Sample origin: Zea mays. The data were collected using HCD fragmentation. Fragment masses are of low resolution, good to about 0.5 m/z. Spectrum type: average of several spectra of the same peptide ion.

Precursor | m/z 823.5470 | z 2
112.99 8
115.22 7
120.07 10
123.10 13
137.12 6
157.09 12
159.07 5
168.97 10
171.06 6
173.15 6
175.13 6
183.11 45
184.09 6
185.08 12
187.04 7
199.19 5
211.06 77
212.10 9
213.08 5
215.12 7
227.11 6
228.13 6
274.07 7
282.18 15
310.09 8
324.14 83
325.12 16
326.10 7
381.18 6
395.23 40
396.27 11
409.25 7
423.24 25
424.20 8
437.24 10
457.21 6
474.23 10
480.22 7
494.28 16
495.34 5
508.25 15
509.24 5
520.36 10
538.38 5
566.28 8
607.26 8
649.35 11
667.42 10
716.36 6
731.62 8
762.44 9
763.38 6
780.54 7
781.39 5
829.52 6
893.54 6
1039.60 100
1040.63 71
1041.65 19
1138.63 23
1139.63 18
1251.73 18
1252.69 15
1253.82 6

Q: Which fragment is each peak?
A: 474.23 -> y4 | 716.36 -> y6 +LE | 829.52 -> y7 +L | 1039.60 -> y9 +PL | 520.36 -> y9²⁺ | 1138.63 -> y10 +V | 1251.73 -> y11 +L | 731.62 -> y13²⁺ +PL | 185.08 -> b2 +AL | 282.18 -> b3 +P | 395.23 -> b4 +L | 508.25 -> b5 +L | 607.26 -> b6 +V | 457.21 -> y4-NH3 | 157.09 -> a2 | 480.22 -> a5 | 396.27 -> b4+i | 509.24 -> b5+i | 1040.63 -> y9+i | 1139.63 -> y10+i | 1252.69 -> y11+i

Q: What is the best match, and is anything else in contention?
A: ALPLLVPLLLETLLK
Assignment confidence: 0.99